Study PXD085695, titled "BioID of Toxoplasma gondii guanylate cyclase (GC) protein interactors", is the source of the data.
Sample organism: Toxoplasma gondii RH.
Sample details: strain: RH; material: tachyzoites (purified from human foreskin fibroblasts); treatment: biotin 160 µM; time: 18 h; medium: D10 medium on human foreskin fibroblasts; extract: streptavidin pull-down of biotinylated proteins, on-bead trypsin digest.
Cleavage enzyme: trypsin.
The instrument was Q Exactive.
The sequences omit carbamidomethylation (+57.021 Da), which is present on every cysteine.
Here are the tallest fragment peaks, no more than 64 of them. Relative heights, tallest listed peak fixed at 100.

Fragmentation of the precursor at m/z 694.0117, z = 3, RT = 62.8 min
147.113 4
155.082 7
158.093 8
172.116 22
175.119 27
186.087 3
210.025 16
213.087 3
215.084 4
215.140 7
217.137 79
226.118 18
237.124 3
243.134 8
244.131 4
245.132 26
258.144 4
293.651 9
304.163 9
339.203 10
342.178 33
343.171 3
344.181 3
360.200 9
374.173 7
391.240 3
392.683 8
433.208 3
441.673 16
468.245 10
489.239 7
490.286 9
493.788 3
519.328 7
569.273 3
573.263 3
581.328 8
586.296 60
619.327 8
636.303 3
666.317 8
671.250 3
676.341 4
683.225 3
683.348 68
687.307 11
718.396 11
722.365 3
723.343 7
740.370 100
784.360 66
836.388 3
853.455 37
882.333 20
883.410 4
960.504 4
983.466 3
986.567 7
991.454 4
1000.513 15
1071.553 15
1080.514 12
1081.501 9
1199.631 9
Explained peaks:
740.370 y7
217.137 a2
683.348 y6
586.296 y5
853.455 y8
342.178 y6²⁺
175.119 y1
245.132 b2
1071.553 y10
1080.514 b9
360.200 y3
293.651 y5²⁺
666.317 y6-NH3
243.134 int LE
158.093 y1-NH3
374.173 b3
723.343 y7-NH3
489.239 y4
215.140 int LE-CO
155.082 int GP
991.454 b8-H2O
244.131 int DK
186.087 int NA
722.365 y7-H2O
569.273 y5-NH3
344.181 int LET
343.171 y3-NH3
First choice: MLETYDKQAFLGPPENAR, probability 99%
Mods: none; Chemical formula: C92H142N24O29S; Calculated monoisotopic mass: 2079.0095 Da; Precursor error: +1.8 ppm; Explained intensity: 62%; Precursor neutral mass: 2079.013 Da; Residues the ladder does not order: M1-L2, T4-Q8, N16-A17